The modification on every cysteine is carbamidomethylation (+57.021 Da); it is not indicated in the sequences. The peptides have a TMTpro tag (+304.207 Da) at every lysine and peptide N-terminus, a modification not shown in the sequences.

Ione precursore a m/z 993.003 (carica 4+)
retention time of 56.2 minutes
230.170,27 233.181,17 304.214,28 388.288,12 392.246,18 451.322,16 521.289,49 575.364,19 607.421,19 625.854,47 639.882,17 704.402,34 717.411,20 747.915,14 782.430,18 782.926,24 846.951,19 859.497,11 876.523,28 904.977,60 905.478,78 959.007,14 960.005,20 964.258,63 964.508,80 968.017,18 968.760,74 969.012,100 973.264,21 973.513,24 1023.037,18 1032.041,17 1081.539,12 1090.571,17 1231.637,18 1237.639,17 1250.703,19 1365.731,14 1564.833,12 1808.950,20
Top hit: SEPVKEESS(+79.97)ELEQPFAQDTSSVGPDRK, leaning; else SEPVKEES(+79.97)SELEQPFAQDTSSVGPDRK, doubtful
Identified fragments, assuming the first:
304.214	y2++
392.246	b1
451.322	y1
521.289	b2
575.364	b5++
607.421	y2
625.854	y9++
639.882	b6++
704.402	b7++
717.411	b4
747.915	b8++
782.430	b9-H3PO4++
782.926	b9-H3PO4++ 13C
846.951	b10-H3PO4++
859.497	y5-NH3
876.523	y5
904.977	y14++
905.478	y14++ 13C
960.005	y15-H2O++
968.017	b12-H3PO4++
969.012	y15++
1032.041	b13-H3PO4++
1250.703	y9
1365.731	y10
1564.833	y12
1808.950	y14

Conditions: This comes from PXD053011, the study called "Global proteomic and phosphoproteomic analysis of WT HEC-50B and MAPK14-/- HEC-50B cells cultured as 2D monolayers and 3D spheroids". Derived from Homo sapiens. Conditions of this sample: strain: HEC-50B; material: cells; time: 12 days culture; extract: phosphopeptides (Fe-NTA enrichment); mixed conditions: wild type and MAPK14 knockout, 2D monolayer and 3D spheroid; fraction: 4. Peptides were produced with trypsin as the protease. Recorded with HCD fragmentation (instrument: Orbitrap Exploris 480).